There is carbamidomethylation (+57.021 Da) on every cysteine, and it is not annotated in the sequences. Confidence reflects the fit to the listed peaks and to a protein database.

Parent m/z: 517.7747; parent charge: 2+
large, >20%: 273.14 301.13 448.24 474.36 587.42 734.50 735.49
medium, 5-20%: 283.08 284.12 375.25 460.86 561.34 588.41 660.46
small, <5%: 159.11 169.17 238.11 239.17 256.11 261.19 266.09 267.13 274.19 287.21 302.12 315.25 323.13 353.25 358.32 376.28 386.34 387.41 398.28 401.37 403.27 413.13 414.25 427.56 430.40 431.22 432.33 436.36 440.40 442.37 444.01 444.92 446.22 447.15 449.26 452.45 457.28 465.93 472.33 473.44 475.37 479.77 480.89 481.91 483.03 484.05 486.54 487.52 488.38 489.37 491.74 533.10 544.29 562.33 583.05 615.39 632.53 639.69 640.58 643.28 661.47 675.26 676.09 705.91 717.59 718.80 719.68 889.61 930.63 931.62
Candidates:
* NWFLVNNK	almost certain, 99%
Theoretical neutral mass: 1033.5345 Da; Mass error: +0.3 ppm; Explained intensity: 71%; Bonds covered: 5 of 7; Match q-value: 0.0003; From protein: DUF1410 domain-containing protein (mhp447, Q600K8); Position in protein: 1847-1854
Assignments: 375.25 (y_3), 474.36 (y_4), 587.42 (y_5), 734.50 (y_6), 460.86 (y_7++), 301.13 (b_2), 448.24 (b_3), 561.34 (b_4), 660.46 (b_5), 283.08 (b_2-H2O), 431.22 (b_3-NH3), 544.29 (b_4-NH3), 643.28 (b_5-NH3), 273.14 (a_2), 159.11 (Imm-W), 376.28 (y_3 M+1), 449.26 (b_3 M+1), 475.37 (y_4 M+1), 562.33 (b_4 M+1), 588.41 (y_5 M+1), 661.47 (b_5 M+1), 735.49 (y_6 M+1)

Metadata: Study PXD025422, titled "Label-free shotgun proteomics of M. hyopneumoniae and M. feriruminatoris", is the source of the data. The study's record names Mesomycoplasma hyopneumoniae 232 and Mycoplasma feriruminatoris. Conditions of this sample: strain: 232; material: cells; medium: Hayflick medium without glucose with 0.5% sodium pyruvate; time: 48 h growth. Proteins were digested with trypsin. The instrument in this experiment was LTQ Orbitrap Velos; ions were fragmented by CID. Low-resolution MS/MS; allow 0.5 m/z on fragment masses.